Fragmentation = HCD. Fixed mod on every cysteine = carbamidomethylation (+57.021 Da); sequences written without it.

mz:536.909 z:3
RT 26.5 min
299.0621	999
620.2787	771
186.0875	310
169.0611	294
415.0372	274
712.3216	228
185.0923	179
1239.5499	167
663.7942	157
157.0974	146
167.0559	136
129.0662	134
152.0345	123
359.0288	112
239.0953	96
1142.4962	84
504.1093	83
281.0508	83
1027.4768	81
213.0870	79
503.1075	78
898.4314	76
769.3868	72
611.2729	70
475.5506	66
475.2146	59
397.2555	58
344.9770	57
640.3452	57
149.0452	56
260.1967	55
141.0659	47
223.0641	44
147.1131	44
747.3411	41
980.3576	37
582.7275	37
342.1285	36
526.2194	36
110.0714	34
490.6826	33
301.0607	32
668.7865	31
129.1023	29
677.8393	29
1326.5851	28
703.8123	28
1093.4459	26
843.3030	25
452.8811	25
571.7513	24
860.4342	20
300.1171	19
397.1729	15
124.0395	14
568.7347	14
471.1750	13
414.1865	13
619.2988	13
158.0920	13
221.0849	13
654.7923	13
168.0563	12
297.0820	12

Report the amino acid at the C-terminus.
K, lysine.

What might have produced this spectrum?
GQPSPDEEENEHLK (confident, 99%)

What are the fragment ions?
y1	147.1131
y2	260.1967
y3	397.2555
y5	640.3452
y6	769.3868
y7	898.4314
y8	1027.4768
y9	1142.4962
y9^2+	571.7513
y10	1239.5499
y10^2+	620.2787
y11	1326.5851
y11^2+	663.7942
y12^2+	712.3216
y12^3+	475.2146
b2	186.0875
y1-18	129.1023
y10-18^2+	611.2729
y11-18^2+	654.7923
y12-17^2+	703.8123
b2-17	169.0611
a2	158.0920
PS-28 internal	157.0974
PS internal	185.0923
PD internal	213.0870
SPD internal	300.1171
PDE internal	342.1285
PSPD internal	397.1729
PDEE internal	471.1750
imm(H)	110.0714
y12^3+ iso1	475.5506